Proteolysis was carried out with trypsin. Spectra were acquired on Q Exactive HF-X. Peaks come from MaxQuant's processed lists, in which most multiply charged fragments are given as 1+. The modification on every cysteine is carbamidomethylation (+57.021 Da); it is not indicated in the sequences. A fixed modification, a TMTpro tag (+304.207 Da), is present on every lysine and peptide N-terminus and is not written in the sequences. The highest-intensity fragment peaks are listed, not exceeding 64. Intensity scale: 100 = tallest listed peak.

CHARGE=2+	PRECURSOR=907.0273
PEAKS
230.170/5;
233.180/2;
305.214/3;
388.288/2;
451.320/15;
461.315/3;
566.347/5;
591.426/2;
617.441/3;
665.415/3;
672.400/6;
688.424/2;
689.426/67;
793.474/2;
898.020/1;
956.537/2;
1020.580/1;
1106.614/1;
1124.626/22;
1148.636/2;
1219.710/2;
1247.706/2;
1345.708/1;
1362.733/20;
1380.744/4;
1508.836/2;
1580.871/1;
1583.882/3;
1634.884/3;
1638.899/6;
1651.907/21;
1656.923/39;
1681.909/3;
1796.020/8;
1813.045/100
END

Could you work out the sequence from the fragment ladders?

A precursor at m/z 907.0273 with charge 2+ means a neutral mass of 1812.040 Da.

Series: y; read from: C-terminus; start: water plus a proton (19.018):
y1 451.320: +432.302 = K(+304.21)
y2 566.347: +115.027 = D
y3 665.415: +99.068 = V
y4 793.474: +128.059 = Q
y5 956.537: +163.063 = Y
y7 1124.626: +168.089 = perhaps A + P (order unknown)
End of the y ladder to MH+: 688.42 = unidentified residues

b series, read from the N-terminus, starting from a proton (1.007):
b1 461.315: +460.308 = R with the terminal +304.21
b3 689.426: +228.111 = perhaps D + L/I, or E + V, or M + P (order unknown)
b(n) 1020.580: +331.154 = unidentified residues
b(n) 1148.636: +128.056 = Q
b(n) 1247.706: +99.070 = V
b(n) 1362.733: +115.027 = D
Remainder from the last b ion to MH+ minus water: 432.30 = K(+304.21)

Reading, N- to C-terminus: R[228.111][168.089]YQVDK (unresolved stretches are given as masses).

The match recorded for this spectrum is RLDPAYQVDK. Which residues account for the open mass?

228.111 = LD (calculated 228.111)
168.089 = PA (calculated 168.090)
Calculated mass 1812.039 Da; observed 1812.040 Da.

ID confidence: 99%
Fragment assignments:
| m/z | ion |
|---|---|
| 305.214 | whole tag |
| 451.320 | y1 |
| 461.315 | b1 |
| 566.347 | y2 |
| 665.415 | y3 |
| 672.400 | b3-NH3 |
| 689.426 | b3 |
| 793.474 | y4 |
| 898.020 | prec-H2O^2 |
| 956.537 | y5 |
| 1020.580 | b6 |
| 1106.614 | y7-H2O |
| 1124.626 | y7 |
| 1148.636 | b7 |
| 1219.710 | a8 |
| 1247.706 | b8 |
| 1345.708 | b9-NH3 |
| 1362.733 | b9 |
| 1813.045 | prec |